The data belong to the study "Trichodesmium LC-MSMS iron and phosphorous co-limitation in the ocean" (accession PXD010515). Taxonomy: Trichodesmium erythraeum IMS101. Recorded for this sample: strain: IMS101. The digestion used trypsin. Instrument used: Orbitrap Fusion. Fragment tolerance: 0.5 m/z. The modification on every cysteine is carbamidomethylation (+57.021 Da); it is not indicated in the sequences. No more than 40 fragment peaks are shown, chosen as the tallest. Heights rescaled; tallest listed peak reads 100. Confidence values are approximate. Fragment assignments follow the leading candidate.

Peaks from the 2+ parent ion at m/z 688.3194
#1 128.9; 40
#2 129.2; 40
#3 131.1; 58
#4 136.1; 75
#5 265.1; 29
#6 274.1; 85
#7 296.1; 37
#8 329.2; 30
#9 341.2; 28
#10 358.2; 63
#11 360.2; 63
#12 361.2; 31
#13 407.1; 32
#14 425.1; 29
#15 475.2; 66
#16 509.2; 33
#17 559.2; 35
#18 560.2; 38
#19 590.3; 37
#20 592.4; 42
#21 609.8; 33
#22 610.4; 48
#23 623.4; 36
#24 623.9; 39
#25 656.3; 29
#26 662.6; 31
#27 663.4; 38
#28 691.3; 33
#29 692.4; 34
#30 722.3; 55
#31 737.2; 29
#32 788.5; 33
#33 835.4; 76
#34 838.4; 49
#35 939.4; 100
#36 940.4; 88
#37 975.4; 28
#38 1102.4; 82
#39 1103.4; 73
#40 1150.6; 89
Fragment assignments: 360.2 (y3), 475.2 (y4), 590.3 (y5), 691.3 (y6), 838.4 (y7), 939.4 (y8), 1102.4 (y9), 274.1 (b2), 136.1 (immonium Y), 1103.4 (y9 isotope)
Proposed sequence: ICYTFTDDGRK (firm, 99%)
Mods: only the fixed ones; Monoisotopic mass: 1374.6238 Da; Precursor mass error: +0.3 ppm; Explained intensity: 35%; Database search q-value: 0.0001; Source protein: Large ribosomal subunit protein uL24 (rplX, Q110B8)